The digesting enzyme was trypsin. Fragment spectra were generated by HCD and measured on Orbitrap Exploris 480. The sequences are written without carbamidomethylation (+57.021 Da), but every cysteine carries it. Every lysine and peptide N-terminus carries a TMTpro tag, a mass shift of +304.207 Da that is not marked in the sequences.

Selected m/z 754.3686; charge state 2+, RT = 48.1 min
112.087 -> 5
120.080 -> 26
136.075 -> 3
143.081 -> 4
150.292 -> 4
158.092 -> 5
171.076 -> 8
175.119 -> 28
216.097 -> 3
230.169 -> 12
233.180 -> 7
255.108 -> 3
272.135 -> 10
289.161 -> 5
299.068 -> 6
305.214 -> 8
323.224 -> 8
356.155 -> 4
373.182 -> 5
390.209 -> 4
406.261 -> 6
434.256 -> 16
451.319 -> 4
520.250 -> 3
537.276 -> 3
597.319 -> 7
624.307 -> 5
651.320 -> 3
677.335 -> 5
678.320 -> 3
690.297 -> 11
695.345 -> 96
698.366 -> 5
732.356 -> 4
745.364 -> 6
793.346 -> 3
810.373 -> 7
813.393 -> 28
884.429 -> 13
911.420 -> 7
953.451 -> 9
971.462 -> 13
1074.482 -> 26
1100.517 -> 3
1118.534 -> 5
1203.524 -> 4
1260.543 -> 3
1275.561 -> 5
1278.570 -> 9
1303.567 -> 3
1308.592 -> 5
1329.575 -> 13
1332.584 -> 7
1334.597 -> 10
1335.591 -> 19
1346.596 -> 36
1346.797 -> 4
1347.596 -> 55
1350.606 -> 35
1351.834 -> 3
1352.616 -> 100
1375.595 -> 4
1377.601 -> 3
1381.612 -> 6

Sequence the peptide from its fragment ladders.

The precursor is at m/z 754.3686, its charge is 2+, and its neutral mass is 1506.723 Da.

Reading the y ions from the C-terminus, with water plus a proton (19.018) as the start:
y1 175.119: +156.101 = R
y2 289.161: +114.042 = N
y3 390.209: +101.048 = T
y4 537.276: +147.067 = F
y5 624.307: +87.031 = S
y6 695.345: +71.038 = A
y7 810.373: +115.028 = D
y8 911.420: +101.047 = T
y9 1074.482: +163.062 = Y
Gap between the last y ion and the whole peptide (MH+): 433.25 = E with the terminal +304.21

Starting from a proton (1.007), the b series reads from the N-terminus:
b1 434.256: +433.249 = E with the terminal +304.21
b2 597.319: +163.063 = Y
b3 698.366: +101.047 = T
b4 813.393: +115.027 = D
b5 884.429: +71.036 = A
b6 971.462: +87.033 = S
b7 1118.534: +147.072 = F
Step from the final b ion to the whole peptide (MH+ - H2O): 371.19 = an unassigned stretch

The sequence assigned to this spectrum is EYTDASFTNR, and its computed mass is 1506.728 Da.

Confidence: 0.99
Identified fragments: 175.119 = y1, 289.161 = y2, 390.209 = y3, 537.276 = y4, 624.307 = y5, 695.345 = y6, 810.373 = y7, 911.420 = y8, 1074.482 = y9, 434.256 = b1, 597.319 = b2, 698.366 = b3, 813.393 = b4, 884.429 = b5, 971.462 = b6, 1118.534 = b7, 158.092 = y1-NH3, 272.135 = y2-NH3, 373.182 = y3-NH3, 520.250 = y4-NH3, 677.335 = y6-H2O, 678.320 = y6-NH3, 793.346 = y7-NH3, 953.451 = b6-H2O, 1100.517 = b7-H2O, 406.261 = a1, 745.364 = prec-H2O^2, 216.097 = int TN, 112.087 = imm R-NH3, 120.080 = imm F, 136.075 = imm Y, 305.214 = whole tag